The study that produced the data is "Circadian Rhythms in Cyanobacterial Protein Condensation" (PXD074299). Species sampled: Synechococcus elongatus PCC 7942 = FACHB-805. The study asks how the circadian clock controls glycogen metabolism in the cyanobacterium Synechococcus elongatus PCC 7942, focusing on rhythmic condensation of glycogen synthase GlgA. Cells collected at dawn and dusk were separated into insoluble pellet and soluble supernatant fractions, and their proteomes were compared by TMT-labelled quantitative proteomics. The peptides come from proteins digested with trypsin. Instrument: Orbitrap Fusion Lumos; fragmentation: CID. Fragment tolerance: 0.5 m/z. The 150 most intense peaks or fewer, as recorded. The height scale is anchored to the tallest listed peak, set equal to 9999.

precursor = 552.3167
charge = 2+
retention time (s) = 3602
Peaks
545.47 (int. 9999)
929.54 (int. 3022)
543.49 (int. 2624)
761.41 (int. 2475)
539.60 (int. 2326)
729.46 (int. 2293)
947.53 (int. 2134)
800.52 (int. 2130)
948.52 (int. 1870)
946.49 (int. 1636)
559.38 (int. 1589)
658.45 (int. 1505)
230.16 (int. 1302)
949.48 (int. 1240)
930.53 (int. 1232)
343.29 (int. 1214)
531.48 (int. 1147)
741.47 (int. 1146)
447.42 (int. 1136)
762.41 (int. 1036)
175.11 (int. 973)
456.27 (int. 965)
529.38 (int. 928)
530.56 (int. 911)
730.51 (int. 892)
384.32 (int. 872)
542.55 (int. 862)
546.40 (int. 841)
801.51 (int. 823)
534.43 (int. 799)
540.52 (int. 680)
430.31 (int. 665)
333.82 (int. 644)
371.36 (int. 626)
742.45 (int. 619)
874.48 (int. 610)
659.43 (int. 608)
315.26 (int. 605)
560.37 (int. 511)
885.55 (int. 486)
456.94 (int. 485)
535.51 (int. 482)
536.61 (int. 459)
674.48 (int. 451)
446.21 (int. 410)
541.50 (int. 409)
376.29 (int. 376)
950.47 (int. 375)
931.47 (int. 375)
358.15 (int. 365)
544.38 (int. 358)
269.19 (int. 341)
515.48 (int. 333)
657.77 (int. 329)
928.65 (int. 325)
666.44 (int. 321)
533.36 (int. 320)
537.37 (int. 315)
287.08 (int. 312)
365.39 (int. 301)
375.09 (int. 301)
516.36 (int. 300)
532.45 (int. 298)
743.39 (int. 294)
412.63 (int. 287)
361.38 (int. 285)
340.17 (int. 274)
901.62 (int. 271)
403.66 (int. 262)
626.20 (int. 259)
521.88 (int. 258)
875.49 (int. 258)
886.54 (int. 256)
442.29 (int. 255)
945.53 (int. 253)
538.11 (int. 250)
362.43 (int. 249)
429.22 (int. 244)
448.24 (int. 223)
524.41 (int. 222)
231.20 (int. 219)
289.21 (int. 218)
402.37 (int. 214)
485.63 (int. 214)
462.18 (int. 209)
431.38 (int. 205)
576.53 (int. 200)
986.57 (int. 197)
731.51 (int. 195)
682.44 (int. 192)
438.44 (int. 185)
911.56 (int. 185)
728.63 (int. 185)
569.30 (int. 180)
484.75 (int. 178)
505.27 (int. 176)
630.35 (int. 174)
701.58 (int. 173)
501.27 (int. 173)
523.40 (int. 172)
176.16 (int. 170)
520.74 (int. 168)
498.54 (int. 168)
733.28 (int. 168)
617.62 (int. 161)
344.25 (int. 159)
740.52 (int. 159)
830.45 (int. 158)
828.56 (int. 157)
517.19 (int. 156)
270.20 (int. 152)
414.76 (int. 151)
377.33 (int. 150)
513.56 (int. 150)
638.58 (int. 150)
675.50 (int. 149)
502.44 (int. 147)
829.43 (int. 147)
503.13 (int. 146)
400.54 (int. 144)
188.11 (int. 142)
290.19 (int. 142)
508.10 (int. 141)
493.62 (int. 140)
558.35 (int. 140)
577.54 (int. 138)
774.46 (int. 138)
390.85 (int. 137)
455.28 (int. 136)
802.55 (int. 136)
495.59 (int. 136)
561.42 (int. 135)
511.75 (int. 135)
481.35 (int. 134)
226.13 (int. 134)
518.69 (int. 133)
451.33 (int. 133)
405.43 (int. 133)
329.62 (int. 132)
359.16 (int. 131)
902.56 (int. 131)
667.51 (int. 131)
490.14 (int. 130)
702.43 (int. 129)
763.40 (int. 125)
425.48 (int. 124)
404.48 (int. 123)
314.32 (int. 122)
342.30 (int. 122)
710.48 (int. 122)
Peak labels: 175.11 [y1 +R] | 446.21 [y4 +AAE] | 545.47 [y5 +V] | 761.41 [y7 +SE] | 343.29 [b1 +(tmt)-L] | 430.31 [b2 +S] | 559.38 [b3 +E] | 658.45 [b4 +V] | 729.46 [b5 +A] | 800.52 [b6 +A] | 929.54 [b7 +E] | 358.15 [y3-NH3] | 429.22 [y4-NH3] | 315.26 [a1] | 402.37 [a2] | 531.48 [a3] | 543.49 [parent-H2O++] | 431.38 [b2 iso1] | 546.40 [y5 iso1] | 560.37 [b3 iso1] | 659.43 [b4 iso1] | 730.51 [b5 iso1] | 762.41 [y7 iso1] | 801.51 [b6 iso1] | 930.53 [b7 iso1]
Rank 1: (tmt)-LSEVAAER
Probability correct: 99%
Mods: a TMT 6/10/11-plex tag on the N-terminus
Calculated mass: 1102.6185 Da
Cleavages seen: 7 of 7
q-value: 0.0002
Protein match: Tryptophan synthase alpha chain (trpA, Q31R76)
Residues: 138-145
Observed mass: 1102.619 Da